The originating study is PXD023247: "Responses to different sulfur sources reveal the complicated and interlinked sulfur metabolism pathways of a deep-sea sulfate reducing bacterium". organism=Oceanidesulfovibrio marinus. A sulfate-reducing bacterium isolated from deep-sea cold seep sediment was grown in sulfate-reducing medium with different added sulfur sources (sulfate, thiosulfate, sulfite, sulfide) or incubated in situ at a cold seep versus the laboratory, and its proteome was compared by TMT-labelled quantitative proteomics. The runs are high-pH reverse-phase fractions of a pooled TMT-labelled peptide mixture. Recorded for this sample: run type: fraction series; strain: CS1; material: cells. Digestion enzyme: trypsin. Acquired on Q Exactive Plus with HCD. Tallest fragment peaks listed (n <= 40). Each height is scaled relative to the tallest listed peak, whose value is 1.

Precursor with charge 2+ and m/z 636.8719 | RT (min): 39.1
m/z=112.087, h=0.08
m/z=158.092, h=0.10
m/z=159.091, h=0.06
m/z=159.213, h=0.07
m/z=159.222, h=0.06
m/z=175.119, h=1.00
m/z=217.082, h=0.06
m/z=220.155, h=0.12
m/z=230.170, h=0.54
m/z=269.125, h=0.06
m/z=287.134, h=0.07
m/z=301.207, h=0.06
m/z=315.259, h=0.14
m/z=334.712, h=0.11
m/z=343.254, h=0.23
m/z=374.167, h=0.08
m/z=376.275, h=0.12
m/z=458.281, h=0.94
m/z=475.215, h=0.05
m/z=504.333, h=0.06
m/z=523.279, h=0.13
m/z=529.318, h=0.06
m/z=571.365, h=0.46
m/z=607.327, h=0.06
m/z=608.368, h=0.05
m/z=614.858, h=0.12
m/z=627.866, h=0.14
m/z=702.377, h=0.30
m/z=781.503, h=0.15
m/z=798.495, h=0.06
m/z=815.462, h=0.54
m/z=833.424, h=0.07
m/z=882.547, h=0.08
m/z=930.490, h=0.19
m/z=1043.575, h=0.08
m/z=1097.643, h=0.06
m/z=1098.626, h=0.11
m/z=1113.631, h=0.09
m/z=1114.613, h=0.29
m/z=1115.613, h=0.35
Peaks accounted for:
175.12  y1
702.38  y6
815.46  y7
930.49  y8
343.25  b1
458.28  b2
571.37  b3
781.50  b5
882.55  b6
1098.63  b8
158.09  y1-17
287.13  y2-17
374.17  y3-17
475.22  y4-17
315.26  a1
627.87  prec-18^2+
217.08  SE internal
112.09  imm. R-17
230.17  cleaved tag
Peptide call: (tmt)-LDIPLTSER
Certainty: 99%
PTMs: a TMT 6/10/11-plex tag on the N-terminus; Mass error: +0.3 ppm; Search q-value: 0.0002; From protein: tRNA(Ile)-lysidine synthase (tilS, A0ABX6NC56); Residues: 98-106; Protein's organism: Oceanidesulfovibrio marinus; Neutral mass: 1271.729 Da